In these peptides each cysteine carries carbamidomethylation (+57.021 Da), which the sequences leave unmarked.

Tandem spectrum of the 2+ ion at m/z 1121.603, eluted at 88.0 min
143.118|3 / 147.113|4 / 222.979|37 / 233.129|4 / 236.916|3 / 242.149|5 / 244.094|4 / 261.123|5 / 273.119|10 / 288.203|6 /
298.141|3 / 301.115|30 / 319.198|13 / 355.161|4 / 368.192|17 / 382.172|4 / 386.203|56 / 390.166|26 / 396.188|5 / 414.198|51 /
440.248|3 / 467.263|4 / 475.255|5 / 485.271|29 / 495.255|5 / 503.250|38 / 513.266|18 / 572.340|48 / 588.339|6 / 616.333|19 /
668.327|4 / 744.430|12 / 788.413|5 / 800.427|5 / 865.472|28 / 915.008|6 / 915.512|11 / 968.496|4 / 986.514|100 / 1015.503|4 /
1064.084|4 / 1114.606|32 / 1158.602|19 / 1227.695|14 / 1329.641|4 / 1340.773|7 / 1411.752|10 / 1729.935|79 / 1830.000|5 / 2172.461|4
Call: N(+0.98)GAGIVPYELLKPTSEPGVTAK
Probability correct: 0.98
Modifications: deamidation on N1
Formula: C101H164N24O33
Bond coverage: 13 of 21
Source protein: Lipoxygenase (KK1_021865, A0A151TMH0)
Position in protein: 873-894
Taxon: Cajanus cajan
Observed mass: 2241.191 Da
Identified fragments: 147.113 y1 | 233.129 PY-CO internal | 242.149 AGI internal | 244.094 b3 | 261.123 PY internal | 273.119 a4 | 301.115 b4 | 319.198 y3 | 386.203 a5 | 390.166 PYE internal | 396.188 b5-H2O | 414.198 b5 | 485.271 a6 | 495.255 b6-H2O | 503.250 PYEL internal | 513.266 b6 | 572.340 y6 | 616.333 PYELL internal | 744.430 PYELLK internal | 788.413 y8 | 865.472 y16(2+) | 915.008 y17(2+) | 915.512 y17(2+) iso1 | 968.496 y10-H2O | 986.514 y10 | 1015.503 b10 | 1064.084 y21(2+) | 1114.606 y11 | 1227.695 y12 | 1340.773 y13 | 1729.935 y16

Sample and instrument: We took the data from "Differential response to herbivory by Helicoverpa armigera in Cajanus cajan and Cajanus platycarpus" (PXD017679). Species of origin: Cajanus cajan. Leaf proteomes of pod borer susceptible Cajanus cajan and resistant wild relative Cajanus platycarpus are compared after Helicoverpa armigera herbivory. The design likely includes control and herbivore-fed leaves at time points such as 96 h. Conditions of this sample: material: leaf. Enzymatic digestion was performed using trypsin. These spectra were measured on Q Exactive HF.